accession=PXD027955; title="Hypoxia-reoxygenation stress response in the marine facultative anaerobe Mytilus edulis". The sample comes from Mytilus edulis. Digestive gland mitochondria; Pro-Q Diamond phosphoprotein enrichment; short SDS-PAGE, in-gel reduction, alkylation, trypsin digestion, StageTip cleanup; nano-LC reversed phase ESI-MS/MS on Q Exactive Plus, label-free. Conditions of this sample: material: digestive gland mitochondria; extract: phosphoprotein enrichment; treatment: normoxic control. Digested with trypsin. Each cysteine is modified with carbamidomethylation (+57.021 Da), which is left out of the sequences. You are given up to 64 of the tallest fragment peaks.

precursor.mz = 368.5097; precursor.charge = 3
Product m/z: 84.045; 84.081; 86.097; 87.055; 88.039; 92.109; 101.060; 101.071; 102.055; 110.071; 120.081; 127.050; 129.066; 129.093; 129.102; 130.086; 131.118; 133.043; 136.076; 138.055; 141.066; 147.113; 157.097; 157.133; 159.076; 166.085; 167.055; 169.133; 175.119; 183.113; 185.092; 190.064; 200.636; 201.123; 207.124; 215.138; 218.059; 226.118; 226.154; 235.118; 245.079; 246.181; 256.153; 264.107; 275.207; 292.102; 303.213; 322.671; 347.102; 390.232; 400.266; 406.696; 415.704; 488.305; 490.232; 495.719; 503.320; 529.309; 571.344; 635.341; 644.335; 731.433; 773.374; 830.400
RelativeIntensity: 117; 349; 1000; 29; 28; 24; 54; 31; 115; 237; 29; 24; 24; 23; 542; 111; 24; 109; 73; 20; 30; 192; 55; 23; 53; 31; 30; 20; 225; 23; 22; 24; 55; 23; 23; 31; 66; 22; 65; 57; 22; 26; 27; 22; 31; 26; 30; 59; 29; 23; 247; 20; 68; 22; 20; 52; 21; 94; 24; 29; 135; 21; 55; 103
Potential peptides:
  ICGEDEPKR [very high]
Elemental formula: C44H74N14O17S; Monoisotopic mass: 1102.5077 Da; Precursor mass error: -0.4 ppm; Bond coverage: 8 of 8; Neutral mass: 1102.507 Da
Peak labels: 84.05: imm(E-H2O), 84.08: imm(K-NH3), 86.10: imm(L/I), 88.04: imm(D), 102.06: imm(E), 133.04: imm(C(cam)), 175.12: y1, 190.06: internal CG-CO, 200.64: y3 2+, 218.06: internal CG, 226.15: internal PK, 245.08: internal ED, 256.15: y4-H2O 2+, 303.21: y2, 322.67: y5 2+, 347.10: internal CGE, 400.27: y3, 406.70: y7-H2O 2+, 415.70: y7 2+, 495.72: y8 2+, 529.31: y4, 644.34: y5, 773.37: y6, 830.40: y7